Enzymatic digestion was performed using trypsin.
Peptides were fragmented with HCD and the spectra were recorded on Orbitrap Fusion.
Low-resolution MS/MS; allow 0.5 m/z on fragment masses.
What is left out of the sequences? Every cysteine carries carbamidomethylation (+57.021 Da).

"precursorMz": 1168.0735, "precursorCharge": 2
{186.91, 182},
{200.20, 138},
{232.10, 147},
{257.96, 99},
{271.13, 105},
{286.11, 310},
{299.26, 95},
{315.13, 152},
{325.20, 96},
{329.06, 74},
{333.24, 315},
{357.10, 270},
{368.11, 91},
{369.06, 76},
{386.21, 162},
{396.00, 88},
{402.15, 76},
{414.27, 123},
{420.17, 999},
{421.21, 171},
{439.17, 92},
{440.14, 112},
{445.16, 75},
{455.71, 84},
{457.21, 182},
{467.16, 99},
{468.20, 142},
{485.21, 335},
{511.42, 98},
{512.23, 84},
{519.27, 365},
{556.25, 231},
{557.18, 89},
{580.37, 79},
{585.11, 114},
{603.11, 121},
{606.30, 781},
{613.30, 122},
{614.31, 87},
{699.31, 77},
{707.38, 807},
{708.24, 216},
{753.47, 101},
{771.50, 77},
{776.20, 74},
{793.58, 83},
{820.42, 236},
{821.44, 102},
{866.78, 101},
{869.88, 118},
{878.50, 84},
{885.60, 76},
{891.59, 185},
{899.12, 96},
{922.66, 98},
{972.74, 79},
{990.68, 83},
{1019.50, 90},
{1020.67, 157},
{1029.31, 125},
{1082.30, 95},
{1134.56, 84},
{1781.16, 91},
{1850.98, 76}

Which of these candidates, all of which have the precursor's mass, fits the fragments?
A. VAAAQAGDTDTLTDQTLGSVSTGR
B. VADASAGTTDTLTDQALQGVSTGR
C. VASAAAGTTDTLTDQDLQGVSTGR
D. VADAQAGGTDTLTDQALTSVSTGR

Final answer: D, VADAQAGGTDTLTDQALTSVSTGR.

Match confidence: near certain, 99%
Ions assigned: 232.10 is y2; 286.11 is b3; 315.13 is y3-H2O; 329.06 is a4; 333.24 is y3; 357.10 is b4; 402.15 is y4-H2O; 420.17 is y4; 421.21 is y4 iso1; 457.21 is a5; 467.16 is b5-H2O; 468.20 is b5-NH3; 485.21 is b5; 519.27 is y5; 556.25 is b6; 557.18 is b6 iso1; 606.30 is y6; 613.30 is b7; 707.38 is y7; 708.24 is y7 iso1; 753.47 is b9-H2O; 771.50 is b9; 820.42 is y8; 821.44 is y8 iso1; 891.59 is y9; 1019.50 is y10; 1134.56 is y11; 1850.98 is y19